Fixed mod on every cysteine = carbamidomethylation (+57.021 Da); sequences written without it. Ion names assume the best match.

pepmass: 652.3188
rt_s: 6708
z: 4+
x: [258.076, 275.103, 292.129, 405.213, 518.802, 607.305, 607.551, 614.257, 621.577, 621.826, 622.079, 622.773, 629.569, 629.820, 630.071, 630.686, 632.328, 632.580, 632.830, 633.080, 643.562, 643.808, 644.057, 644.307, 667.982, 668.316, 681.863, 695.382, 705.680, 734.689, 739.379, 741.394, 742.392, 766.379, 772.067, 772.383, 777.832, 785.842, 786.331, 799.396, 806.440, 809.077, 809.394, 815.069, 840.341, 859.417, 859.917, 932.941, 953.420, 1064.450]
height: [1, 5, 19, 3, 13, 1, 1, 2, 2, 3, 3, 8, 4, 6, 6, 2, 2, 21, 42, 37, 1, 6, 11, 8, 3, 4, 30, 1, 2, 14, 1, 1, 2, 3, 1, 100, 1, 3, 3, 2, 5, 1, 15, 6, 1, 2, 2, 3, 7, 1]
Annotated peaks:
mz,ion
772.38,y19+++
681.86,y11++
292.13,b2
734.69,y18+++
518.80,y8++
622.77,b10++
815.07,y20+++
275.10,b2-NH3
668.32,y16+++ iso1
405.21,b3
785.84,b13++
932.94,y15++
667.98,y16+++
705.68,y17+++
742.39,b6
614.26,b10-NH3++
859.92,y14-H2O++ iso1
859.42,y14-H2O++
739.38,y12++
Best candidate: YQLSIHET[Formyl]EDPNDNRYLLVMK
Estimated confidence: 35%
Precursor neutral mass: 2605.246 Da

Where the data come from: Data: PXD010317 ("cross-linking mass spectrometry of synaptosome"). Derived from Mus musculus. Recorded for this sample: run type: fraction series; strain: C57BL/6; material: hippocampus; extract: synaptosome fraction; treatment: DSSO cross-linking; fraction: SCX fraction 17. Protease used: trypsin. The spectra come from LTQ Orbitrap Elite, and fragmentation was by CID.